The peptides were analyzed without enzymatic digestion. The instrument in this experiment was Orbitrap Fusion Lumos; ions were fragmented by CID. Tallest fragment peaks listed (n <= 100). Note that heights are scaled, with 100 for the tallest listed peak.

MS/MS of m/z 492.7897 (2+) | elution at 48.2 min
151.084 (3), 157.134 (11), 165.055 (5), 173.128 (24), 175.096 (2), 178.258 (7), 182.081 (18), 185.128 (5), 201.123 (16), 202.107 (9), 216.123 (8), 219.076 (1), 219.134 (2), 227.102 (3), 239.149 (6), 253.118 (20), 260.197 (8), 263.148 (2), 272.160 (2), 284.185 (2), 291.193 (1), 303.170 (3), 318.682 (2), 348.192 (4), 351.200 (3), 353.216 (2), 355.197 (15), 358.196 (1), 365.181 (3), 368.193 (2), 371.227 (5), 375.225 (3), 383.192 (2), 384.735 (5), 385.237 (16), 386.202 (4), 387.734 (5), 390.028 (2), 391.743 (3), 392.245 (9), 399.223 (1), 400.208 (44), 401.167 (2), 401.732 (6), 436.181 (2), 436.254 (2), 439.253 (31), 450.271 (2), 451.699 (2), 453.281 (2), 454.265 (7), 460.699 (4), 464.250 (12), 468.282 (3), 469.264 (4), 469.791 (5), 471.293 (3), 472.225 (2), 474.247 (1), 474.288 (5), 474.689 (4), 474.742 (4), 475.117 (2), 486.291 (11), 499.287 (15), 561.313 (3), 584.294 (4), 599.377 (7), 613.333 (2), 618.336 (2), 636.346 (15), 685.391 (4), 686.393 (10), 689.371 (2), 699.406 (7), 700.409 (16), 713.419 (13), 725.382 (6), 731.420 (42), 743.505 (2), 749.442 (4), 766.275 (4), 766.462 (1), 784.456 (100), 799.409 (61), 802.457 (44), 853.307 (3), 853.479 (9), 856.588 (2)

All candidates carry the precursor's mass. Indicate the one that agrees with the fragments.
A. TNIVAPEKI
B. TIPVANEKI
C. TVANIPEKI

Candidate C: TVANIPEKI.

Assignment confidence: high, 99%
Peak identities:
  173.128 a2
  201.123 b2
  260.197 y2
  272.160 b3
  355.197 PEK internal
  368.193 b4-H2O
  371.227 y3-H2O
  386.202 b4
  468.282 y4-H2O
  469.264 y4-NH3
  471.293 a5
  486.291 y4
  499.287 b5
  599.377 y5
  713.419 y6
  725.382 b7
  784.456 y7
  853.479 b8
Probably mixed in: AIYGRGIAY (2+, m/z 492.27): y1 182.081, b2 185.128, y2 253.118, b3 348.192, b5 561.313, b6 618.336, y6 636.346, b7 731.420, y7 799.409, b8 802.457